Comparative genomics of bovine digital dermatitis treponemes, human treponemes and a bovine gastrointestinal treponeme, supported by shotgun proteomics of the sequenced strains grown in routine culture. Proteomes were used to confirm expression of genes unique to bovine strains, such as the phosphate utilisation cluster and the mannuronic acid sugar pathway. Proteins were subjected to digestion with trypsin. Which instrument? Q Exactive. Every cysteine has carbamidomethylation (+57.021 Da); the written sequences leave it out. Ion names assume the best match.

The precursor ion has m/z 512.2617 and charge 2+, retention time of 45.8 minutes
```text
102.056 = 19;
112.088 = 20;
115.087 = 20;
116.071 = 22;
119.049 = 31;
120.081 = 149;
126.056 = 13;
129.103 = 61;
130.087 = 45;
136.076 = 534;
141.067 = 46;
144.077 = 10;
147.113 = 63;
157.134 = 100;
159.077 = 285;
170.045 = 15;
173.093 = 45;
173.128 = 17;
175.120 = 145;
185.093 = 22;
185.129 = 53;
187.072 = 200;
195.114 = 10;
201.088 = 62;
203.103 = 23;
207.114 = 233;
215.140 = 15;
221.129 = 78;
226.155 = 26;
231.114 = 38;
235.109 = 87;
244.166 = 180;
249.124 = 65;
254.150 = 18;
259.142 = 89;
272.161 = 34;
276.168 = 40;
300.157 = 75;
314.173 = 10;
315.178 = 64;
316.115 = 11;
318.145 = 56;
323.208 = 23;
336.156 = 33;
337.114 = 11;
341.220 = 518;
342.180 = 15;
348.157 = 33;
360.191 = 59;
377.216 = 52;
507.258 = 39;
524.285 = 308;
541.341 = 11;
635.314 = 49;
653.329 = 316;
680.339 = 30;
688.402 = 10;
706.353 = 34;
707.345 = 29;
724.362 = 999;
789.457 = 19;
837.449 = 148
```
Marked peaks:
102.056	imm(E)
112.088	imm(R-17)
120.081	imm(F)
157.134	internal AI-28
159.077	a2
173.093	internal AE-28
175.120	y1
185.093	internal TT-18
185.129	internal AI
187.072	b2
201.088	internal AE
203.103	internal TT
221.129	internal FT-28
231.114	internal FT-18
249.124	internal FT
259.142	y2-17
272.161	a3
276.168	y2
300.157	b3
314.173	internal IAE
348.157	internal AEF
360.191	y3-17
377.216	y3
507.258	y4-17
524.285	y4
635.314	y5-18
653.329	y5
706.353	y6-18
707.345	y6-17
724.362	y6
837.449	y7
First choice: DAIAEFTTR 0.99
Formula: C44H70N12O16; Matched intensity: 62%; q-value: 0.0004; Protein: Galactokinase (galK, A0AA87NSD9); Order not shown by the fragments: D1-A2
Apparently also in the isolation window: YATFSIPPK, charge 2, m/z 512.28; its peaks: y1 147.113, b2 235.109, y2 244.166, b3 336.156, y3 341.220, y5 541.341, y6 688.402, y7 789.457